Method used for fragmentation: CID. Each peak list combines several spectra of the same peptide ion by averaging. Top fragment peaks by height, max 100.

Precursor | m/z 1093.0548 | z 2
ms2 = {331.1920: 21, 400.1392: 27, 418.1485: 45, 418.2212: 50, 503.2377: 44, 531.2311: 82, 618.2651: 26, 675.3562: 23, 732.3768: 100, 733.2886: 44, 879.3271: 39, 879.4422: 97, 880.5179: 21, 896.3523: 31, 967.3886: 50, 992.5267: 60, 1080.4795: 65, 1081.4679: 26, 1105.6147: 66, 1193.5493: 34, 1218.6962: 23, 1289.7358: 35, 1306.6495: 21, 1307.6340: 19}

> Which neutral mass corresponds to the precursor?
Mass (neutral) 2184.095 Da, computed as (m/z − 1.00728) × 2.

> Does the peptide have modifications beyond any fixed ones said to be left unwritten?
None to report.

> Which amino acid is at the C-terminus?
That is lysine (K).

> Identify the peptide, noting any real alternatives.
* DSTNISDYALLLFGGSLSPSK: 0.99

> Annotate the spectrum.
732.3768 -> y8; 879.4422 -> y9; 531.2311 -> b5; 1105.6147 -> y11; 1080.4795 -> b10; 992.5267 -> y10; 967.3886 -> b9; 418.2212 -> y4; 418.1485 -> b4; 503.2377 -> a5; 733.2886 -> b7; 879.3271 -> b8-17; 1289.7358 -> y13; 1193.5493 -> b11; 896.3523 -> b8; 400.1392 -> b4-18; 618.2651 -> b6; 1081.4679 -> b10 M+1; 675.3562 -> y7; 1218.6962 -> y12; 331.1920 -> y3; 1306.6495 -> b12; 1307.6340 -> b12 M+1

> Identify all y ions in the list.
y3, y4, y7, y8, y9, y10, y11, y12 and y13.

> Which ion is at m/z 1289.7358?
It is y13 at m/z 1289.7358: the last 13 residues (ALLLFGGSLSPSK), charge 1+.